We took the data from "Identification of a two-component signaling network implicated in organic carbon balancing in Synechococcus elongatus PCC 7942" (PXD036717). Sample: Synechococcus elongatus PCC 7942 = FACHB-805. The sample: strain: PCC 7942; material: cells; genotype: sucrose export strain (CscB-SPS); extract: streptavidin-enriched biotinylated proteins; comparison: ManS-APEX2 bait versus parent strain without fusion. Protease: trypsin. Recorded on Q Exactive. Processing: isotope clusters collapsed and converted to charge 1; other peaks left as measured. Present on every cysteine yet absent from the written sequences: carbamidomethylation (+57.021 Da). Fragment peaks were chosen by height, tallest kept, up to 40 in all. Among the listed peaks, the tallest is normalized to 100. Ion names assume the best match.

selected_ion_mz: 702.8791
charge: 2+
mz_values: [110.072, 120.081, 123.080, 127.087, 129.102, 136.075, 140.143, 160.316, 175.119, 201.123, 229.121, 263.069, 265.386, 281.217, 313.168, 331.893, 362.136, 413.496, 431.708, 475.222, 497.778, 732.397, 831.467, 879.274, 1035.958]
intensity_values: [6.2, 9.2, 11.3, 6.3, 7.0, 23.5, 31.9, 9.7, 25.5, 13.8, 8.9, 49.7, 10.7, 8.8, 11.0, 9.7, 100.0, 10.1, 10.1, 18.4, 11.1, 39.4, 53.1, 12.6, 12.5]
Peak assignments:
175.119: y1+
732.397: y8+
831.467: y9+
263.069: b2+
362.136: b3+
475.222: b4+
Sequence: M(ox)DVLVVGATGTLGR [good, 90%]
Modifications: oxidation on M1; Formula: C59H105N17O20S; Monoisotopic mass: 1403.7443 Da; Bonds covered: 6 of 13; Stretches of unproven order: M1-D2, G7-G13